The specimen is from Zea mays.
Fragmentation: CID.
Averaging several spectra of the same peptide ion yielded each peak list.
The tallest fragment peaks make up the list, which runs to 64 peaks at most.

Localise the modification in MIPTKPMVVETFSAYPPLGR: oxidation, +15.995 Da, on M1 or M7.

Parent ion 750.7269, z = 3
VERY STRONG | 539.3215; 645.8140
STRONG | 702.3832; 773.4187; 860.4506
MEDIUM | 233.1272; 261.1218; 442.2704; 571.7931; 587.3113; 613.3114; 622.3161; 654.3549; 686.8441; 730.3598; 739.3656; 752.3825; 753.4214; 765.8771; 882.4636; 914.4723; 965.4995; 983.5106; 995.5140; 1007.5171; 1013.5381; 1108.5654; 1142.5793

Site = M1; peptide = M(+15.99)IPTKPMVVETFSAYPPLGR. Placement on M1 fits b2 at 261.1218 and b5 at 587.3113; placement on M7 does not.

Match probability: 0.98
Peak identities: 233.13 a2, 261.12 b2, 442.27 y4, 539.32 y5, 571.79 b10++, 587.31 b5, 613.31 b11-H2O++, 622.32 b11++, 654.35 PTKPMV internal, 686.84 b12-H2O++, 702.38 y6, 730.36 b13-H2O++, 739.37 b13++, 765.88 b14-H2O++, 773.42 y7, 860.45 y8, 914.47 b8, 995.51 y18++, 1007.52 y9, 1013.54 b9, 1108.57 y10, 1142.58 b10